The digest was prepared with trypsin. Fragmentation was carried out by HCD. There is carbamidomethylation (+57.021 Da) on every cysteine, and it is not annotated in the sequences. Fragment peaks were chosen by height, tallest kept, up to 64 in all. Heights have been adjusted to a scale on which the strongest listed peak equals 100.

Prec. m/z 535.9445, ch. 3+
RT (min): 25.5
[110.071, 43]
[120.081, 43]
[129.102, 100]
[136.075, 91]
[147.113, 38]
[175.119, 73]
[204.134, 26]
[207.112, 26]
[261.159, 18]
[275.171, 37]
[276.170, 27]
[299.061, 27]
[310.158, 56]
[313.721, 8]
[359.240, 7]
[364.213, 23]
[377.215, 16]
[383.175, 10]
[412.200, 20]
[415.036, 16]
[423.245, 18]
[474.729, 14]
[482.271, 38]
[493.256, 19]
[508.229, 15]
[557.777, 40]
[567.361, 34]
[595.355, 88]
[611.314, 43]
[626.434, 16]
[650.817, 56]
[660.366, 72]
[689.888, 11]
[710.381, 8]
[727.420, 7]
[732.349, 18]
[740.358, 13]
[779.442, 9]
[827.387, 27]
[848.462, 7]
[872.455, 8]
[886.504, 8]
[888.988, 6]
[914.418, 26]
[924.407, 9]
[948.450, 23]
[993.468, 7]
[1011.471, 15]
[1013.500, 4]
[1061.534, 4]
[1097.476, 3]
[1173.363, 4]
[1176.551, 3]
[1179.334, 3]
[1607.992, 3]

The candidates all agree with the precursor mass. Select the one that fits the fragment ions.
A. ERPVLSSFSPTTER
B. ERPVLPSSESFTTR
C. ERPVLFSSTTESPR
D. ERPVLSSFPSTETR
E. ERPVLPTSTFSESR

B fits best.

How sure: 99%
Peaks accounted for:
* 120.081 = Imm-F
* 175.119 = y1
* 377.215 = y3
* 482.271 = b4
* 567.361 = a5
* 595.355 = b5
* 611.314 = y5
* 740.358 = y6
* 779.442 = b7
* 827.387 = y7
* 848.462 = b8-H2O
* 914.418 = y8
* 993.468 = y9-H2O
* 1011.471 = y9